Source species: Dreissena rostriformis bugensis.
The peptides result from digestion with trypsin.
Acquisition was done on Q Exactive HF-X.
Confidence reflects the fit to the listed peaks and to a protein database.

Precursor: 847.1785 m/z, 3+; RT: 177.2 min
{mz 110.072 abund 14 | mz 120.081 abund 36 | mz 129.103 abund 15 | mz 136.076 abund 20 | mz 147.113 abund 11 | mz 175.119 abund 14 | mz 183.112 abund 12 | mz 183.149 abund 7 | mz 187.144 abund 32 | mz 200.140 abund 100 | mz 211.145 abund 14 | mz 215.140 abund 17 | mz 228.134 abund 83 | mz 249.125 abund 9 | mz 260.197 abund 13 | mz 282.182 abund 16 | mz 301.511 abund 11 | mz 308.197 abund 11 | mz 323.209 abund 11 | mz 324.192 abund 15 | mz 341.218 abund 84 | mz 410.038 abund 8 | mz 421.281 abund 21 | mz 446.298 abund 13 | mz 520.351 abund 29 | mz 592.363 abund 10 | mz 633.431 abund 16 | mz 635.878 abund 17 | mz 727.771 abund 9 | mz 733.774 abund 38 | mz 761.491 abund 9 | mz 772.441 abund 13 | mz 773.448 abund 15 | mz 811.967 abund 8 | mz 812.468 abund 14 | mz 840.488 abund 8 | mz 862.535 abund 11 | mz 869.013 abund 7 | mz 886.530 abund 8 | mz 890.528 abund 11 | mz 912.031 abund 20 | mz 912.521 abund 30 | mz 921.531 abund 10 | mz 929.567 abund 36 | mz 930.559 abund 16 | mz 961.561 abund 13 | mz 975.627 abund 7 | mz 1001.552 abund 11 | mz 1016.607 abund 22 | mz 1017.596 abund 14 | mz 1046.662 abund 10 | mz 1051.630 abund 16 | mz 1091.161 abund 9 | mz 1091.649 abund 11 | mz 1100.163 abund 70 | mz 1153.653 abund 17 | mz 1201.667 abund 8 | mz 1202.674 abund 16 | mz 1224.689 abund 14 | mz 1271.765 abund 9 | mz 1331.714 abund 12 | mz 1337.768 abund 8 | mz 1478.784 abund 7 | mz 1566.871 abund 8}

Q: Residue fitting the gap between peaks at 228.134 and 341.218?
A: Delta = 113.084; match: leucine or isoleucine (L/I) (residue mass 113.084).

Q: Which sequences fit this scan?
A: NLLPPLLVIQTLAHSPTATLSVIK - high, 99%

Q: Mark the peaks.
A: H immonium 110.072; y1-H2O 129.103; y1 147.113; int(LP-CO) 183.149; a2 200.140; int(LP) 211.145; y4-NH3++ 215.140; b2 228.134; y2 260.197; int(LPP) 308.197; b3-H2O 323.209; b3-NH3 324.192; b3 341.218; int(LLPP) 421.281; y4 446.298; int(PPLLV) 520.351; int(PPLLVI) 633.431; y21+++ 733.774; b7 761.491; y16++ 840.488; y9 929.567; y10 1016.607; y20++ 1051.630; y21-H2O++ 1091.161; y21-NH3++ 1091.649; y21++ 1100.163; y11 1153.653; y12 1224.689; y13 1337.768; y15 1566.871